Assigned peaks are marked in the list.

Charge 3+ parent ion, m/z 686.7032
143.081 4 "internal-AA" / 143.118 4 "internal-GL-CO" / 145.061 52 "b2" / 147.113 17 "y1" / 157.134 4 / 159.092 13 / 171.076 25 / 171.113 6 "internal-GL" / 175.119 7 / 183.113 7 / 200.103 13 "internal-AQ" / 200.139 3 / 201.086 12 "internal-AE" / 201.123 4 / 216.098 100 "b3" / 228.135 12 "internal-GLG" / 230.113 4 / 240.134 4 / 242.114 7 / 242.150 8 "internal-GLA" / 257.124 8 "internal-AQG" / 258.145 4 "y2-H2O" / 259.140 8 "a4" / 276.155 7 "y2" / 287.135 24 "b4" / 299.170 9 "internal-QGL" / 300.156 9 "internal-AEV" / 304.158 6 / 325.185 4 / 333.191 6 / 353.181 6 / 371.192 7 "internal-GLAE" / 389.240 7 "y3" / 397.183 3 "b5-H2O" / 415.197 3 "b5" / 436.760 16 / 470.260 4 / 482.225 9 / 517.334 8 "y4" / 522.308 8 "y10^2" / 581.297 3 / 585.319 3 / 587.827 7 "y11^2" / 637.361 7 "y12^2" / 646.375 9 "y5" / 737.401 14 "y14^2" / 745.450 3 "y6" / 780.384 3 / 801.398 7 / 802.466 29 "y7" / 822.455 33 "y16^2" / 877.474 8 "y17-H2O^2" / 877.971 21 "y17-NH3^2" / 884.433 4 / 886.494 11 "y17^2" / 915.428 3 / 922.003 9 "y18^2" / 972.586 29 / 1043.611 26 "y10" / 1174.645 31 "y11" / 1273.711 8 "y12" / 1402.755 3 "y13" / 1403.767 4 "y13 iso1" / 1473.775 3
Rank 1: SGAAQGLAEVMAGLGVEKLEK
Confidence: firm, 99%
Lower-ranked matches: none in contention
Elemental formula: C88H152N24O30S
Cleavages seen: 16 of 20
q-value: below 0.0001
Species: Homo sapiens
Neutral mass: 2057.088 Da
Stretches of unproven order: S1-G2, G6-L7, A12-L14

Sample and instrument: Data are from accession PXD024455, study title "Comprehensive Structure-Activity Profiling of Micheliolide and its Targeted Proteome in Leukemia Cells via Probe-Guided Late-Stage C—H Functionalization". Species of origin: Homo sapiens. M9-ENL1 lysate, pre-incubated with micheliolide or DMSO, labelled with biotinylated micheliolide probes, neutravidin pull-down, short SDS-PAGE in-gel trypsin digest, C18 desalting; nanoLC C18 60 min gradient, Q Exactive Plus DDA top10. Recorded for this sample: strain: M9-ENL1; material: cell lysate; extract: neutravidin pull-down with biotinylated micheliolide probe. Protein digestion was performed with trypsin. The peptide ions were fragmented by HCD; the mass spectrometer was Q Exactive Plus.